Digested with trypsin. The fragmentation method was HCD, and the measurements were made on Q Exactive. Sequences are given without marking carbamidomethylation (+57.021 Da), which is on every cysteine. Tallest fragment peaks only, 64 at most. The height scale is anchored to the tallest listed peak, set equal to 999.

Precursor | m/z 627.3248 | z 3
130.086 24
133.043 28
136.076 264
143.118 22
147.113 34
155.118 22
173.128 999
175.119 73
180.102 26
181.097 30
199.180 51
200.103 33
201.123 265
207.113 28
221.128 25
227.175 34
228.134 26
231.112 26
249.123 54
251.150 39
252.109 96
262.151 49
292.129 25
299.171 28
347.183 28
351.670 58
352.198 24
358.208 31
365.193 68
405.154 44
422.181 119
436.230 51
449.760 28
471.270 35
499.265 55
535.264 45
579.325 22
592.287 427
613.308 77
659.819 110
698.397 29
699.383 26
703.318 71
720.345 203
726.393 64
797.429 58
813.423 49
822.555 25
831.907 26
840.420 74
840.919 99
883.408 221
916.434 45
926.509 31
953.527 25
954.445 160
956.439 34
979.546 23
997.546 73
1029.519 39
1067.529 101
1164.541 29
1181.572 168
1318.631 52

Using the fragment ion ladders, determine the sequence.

At charge 3+, a precursor m/z of 627.3248 gives a neutral mass of 1878.953 Da.

From a start of water plus a proton (19.018), the y ions read from the C-terminal end:
y1 175.119: +156.101 = R
y2 262.151: +87.032 = S
y3 422.181: +160.030 = C(+57.02)
y4 535.264: +113.083 = L/I
y5 592.287: +57.023 = G
y6 720.345: +128.058 = Q
y7 883.408: +163.063 = Y
y8 954.445: +71.037 = A
y9 1067.529: +113.084 = L/I
y10 1181.572: +114.043 = N
y11 1318.631: +137.059 = H
Beyond the last y ion, up to the whole peptide (MH+): 561.33 = residues left unassigned

b ladder as read from the N-terminus, with a proton (1.007) as the base:
b2 201.123: +200.116 = tentatively L/I + S, or T + V, order unknown
b 699.383: +498.260 = residues left unassigned
b 813.423: +114.040 = N
b 926.509: +113.086 = L/I
b 997.546: +71.037 = A

Between the cleavages of b 201.123 and y 1318.631, by the precursor mass: 361.21 = residues left unassigned

From these steps alone: [gap 200.116][gap 361.21]HNLAYQGLCSR. I and L are not distinguished.

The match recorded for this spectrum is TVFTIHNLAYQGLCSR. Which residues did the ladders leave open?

TV accounts for the 200.116 gap (calc. 200.116).
FTI accounts for the 361.21 gap (calc. 361.200).
Calculated mass 1878.941 Da; observed 1878.953 Da.

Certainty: very likely, 90%
Explained peaks: 173.128 [a2] | 592.287 [y5] | 201.123 [b2] | 136.076 [imm. Y] | 883.408 [y7] | 720.345 [y6] | 1181.572 [y10] | 954.445 [y8] | 422.181 [y3] | 659.819 [y11^2+] | 1067.529 [y9] | 840.919 [y14^2+ 13C] | 252.109 [int(HN)] | 840.420 [y14^2+] | 997.546 [b9] | 175.119 [y1] | 703.318 [y6-NH3] | 365.193 [int(IHN)] | 351.670 [y6-H2O^2+] | 499.265 [int(FTIH)] | 249.123 [int(FT)] | 1318.631 [y11] | 436.230 [int(HNLA)] | 262.151 [y2] | 813.423 [b7] | 535.264 [y4] | 405.154 [y3-NH3] | 251.150 [int(IH)] | 926.509 [b8] | 1164.541 [y10-NH3] | 299.171 [int(NLA)] | 133.043 [imm. C(cam)] | 231.112 [int(FT-H2O)] | 831.907 [y14-NH3^2+] | 699.383 [b6] | 228.134 [int(NL)] | 221.128 [int(FT-CO)] | 292.129 [int(YQ)] | 352.198 [int(TIH)]